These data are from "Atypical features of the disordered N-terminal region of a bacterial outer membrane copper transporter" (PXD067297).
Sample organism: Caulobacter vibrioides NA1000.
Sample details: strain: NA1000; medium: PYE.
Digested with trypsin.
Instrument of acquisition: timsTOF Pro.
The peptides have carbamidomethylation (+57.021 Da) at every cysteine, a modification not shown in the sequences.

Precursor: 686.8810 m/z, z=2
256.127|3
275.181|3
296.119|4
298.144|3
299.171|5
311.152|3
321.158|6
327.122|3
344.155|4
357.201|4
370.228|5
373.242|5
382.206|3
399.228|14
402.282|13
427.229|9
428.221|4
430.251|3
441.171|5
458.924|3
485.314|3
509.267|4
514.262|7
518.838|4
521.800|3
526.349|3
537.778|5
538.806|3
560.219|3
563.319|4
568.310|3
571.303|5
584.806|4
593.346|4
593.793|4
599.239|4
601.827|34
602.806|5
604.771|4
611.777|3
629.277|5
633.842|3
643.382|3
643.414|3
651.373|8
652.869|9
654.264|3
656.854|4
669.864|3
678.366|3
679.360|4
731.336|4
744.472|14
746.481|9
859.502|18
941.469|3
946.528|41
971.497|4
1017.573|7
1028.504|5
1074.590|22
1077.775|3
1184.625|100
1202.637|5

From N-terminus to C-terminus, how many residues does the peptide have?
13 residues in total.

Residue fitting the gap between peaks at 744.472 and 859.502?
Spacing 115.030 -> aspartate (D), residue mass 115.027.

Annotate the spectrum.
402.282: y3 +KVR, 643.414: y5 +QL, 744.472: y6 +T, 859.502: y7 +D, 430.251: y7^2, 946.528: y8 +S, 1017.573: y9 +A, 1074.590: y10 +G, 1202.637: y11 +Q, 601.827: y11^2, 651.373: y12^2 +V, 299.171: b3 +AVQ, 427.229: b5 +GA, 514.262: b6 +S, 629.277: b7 +D, 1184.625: y11-H2O, 678.366: prec-NH3^2, 344.155: internal QGAS

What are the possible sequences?
AVQGASDTQLKVR
Match confidence: firm
Alternatives: none